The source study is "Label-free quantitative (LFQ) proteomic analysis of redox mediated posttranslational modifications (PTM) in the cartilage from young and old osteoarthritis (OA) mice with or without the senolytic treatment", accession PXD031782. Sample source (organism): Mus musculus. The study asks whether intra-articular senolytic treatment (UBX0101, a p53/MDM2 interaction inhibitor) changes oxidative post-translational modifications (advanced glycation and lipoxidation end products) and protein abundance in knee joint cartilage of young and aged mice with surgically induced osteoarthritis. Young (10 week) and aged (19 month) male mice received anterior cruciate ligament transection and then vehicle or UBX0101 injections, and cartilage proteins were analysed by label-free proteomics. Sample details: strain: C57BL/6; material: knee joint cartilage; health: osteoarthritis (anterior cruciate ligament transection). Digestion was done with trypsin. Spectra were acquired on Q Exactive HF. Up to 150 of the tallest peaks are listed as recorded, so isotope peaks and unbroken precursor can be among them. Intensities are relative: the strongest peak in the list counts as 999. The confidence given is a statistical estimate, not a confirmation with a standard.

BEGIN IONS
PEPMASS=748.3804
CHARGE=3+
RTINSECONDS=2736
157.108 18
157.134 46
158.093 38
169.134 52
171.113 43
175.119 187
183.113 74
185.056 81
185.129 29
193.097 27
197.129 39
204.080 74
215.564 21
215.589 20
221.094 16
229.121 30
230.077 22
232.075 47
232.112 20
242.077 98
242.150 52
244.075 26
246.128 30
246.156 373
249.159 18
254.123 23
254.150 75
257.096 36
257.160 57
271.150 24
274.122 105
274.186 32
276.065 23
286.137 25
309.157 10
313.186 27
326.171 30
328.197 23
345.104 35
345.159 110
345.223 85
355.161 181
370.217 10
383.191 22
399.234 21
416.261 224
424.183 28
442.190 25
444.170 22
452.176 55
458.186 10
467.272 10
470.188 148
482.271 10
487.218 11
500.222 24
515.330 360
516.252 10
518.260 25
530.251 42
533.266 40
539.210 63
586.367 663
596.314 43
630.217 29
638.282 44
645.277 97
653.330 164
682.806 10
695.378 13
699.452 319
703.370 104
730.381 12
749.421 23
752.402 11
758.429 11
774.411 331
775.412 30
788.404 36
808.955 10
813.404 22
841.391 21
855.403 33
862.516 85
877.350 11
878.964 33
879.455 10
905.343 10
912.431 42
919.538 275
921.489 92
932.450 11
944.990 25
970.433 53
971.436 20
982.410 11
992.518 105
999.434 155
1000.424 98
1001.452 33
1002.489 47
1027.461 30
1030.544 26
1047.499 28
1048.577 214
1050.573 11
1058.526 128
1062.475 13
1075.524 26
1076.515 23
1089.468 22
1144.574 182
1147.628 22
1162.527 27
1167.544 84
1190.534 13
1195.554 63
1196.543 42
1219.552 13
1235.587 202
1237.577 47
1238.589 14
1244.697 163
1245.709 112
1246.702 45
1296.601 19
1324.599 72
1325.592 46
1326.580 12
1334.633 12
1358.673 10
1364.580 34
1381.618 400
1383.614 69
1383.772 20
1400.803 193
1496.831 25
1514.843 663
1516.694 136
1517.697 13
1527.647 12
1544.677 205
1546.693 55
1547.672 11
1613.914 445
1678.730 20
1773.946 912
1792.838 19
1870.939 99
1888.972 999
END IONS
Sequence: SN(-nh3)GLDC(cam)VNRPVEGYLAVAAVR
Conf.: more likely than not, 70%
Alternative assignments: none in contention
Observed mass: 2242.119 Da
Fragment annotation:
175.119 → y1+
274.186 → y2+
345.223 → y3+
416.261 → y4+
515.330 → y5+
586.367 → y6+
699.452 → y7+
862.516 → y8+
919.538 → y9+
1048.577 → y10+
1244.697 → y12+
1400.803 → y13+
1514.843 → y14+
1613.914 → y15+
1773.946 → y16+
1888.972 → y17+
944.990 → y17++
185.056 → b2+
242.077 → b3+
355.161 → b4+
470.188 → b5+
630.217 → b6+
999.434 → b9+
500.222 → b9++
1195.554 → b11+
1324.599 → b12+
1381.618 → b13+
1544.677 → b14+
157.108 → y1-H2O+
158.093 → y1-NH3+
257.160 → y2-NH3+
328.197 → y3-NH3+
399.234 → y4-NH3+
1383.772 → y13-NH3+
1496.831 → y14-H2O+
878.964 → y16-NH3++
992.518 → y18-H2O++
452.176 → b5-H2O+
982.410 → b9-NH3+
1364.580 → b13-NH3+
682.806 → b13-NH3++
1527.647 → b14-NH3+
971.436 → a9+
1296.601 → a12+
1516.694 → a14+
157.134 → int(LA-CO)
169.134 → int(PV-CO)
171.113 → int(GL)
185.129 → int(LA)
193.097 → int(GY-CO)
197.129 → int(PV)
221.094 → int(GY)
229.121 → int(LD)
242.150 → int(AVA)
271.150 → int(NR)
276.065 → int(DC(cam))
286.137 → int(GLD)
313.186 → int(AVAA)
326.171 → int(PVE)
370.217 → int(VNR)
383.191 → int(PVEG)
467.272 → int(VNRP)
482.271 → int(RPVE)
530.251 → int(C(cam)VNR)
1245.709 → y12+ iso1
1246.702 → y12+ iso2
1325.592 → b12+ iso1
1517.697 → a14+ iso1